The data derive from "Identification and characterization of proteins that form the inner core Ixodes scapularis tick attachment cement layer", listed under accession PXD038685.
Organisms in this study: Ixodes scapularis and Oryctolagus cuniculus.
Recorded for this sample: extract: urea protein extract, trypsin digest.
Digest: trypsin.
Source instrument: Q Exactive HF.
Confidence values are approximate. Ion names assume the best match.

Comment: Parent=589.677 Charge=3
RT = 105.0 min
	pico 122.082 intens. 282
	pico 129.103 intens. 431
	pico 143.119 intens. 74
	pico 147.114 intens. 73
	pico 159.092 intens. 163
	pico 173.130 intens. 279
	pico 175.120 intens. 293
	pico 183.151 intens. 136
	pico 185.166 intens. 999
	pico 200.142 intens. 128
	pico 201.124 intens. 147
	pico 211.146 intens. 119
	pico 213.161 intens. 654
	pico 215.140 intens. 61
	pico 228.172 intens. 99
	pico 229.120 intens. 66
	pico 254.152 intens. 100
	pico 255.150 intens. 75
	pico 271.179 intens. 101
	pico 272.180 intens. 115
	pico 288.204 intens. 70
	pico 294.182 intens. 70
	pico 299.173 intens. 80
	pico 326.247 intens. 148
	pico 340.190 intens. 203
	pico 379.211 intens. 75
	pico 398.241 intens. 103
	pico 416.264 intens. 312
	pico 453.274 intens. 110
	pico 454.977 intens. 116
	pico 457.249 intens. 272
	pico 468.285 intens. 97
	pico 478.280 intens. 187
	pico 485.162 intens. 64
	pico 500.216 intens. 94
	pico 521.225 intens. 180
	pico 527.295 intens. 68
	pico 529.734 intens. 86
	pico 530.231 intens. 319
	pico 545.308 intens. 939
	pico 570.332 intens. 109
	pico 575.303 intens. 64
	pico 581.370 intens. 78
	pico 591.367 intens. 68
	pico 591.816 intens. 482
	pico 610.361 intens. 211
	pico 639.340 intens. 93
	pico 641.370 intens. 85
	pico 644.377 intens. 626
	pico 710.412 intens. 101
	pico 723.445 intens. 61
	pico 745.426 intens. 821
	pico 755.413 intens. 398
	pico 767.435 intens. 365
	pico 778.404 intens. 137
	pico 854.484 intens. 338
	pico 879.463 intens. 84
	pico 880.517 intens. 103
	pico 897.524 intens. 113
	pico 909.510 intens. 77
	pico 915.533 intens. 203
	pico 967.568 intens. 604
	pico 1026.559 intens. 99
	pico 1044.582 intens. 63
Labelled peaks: y1 +R = 175.120 | y2 +L = 288.204 | y3 +Q = 416.264 | y4 +E = 545.308 | y5 +V = 644.377 | y6 +T = 745.426 | y8 +GL = 915.533 | y9 +E = 1044.582 | b2 +VK(+43.01) = 271.179 | b5 +PLE = 610.361 | b6 +I = 723.445 | b8 +EG = 909.510 | y4-H2O = 527.295 | y8-H2O = 897.524 | y9-H2O = 1026.559 | y10-H2O++ = 570.332 | b2-NH3 = 254.152 | int. PLE = 340.190 | int. PLEI = 453.274 | int. PLEIEG = 639.340
Leading candidate: VK(+43.01)PLEIEGLTVEQLR - toss-up; or (+43.01)-VKPLEIEGLTVEQLR - long shot
Localization is not certain.
Precursor neutral mass: 1766.009 Da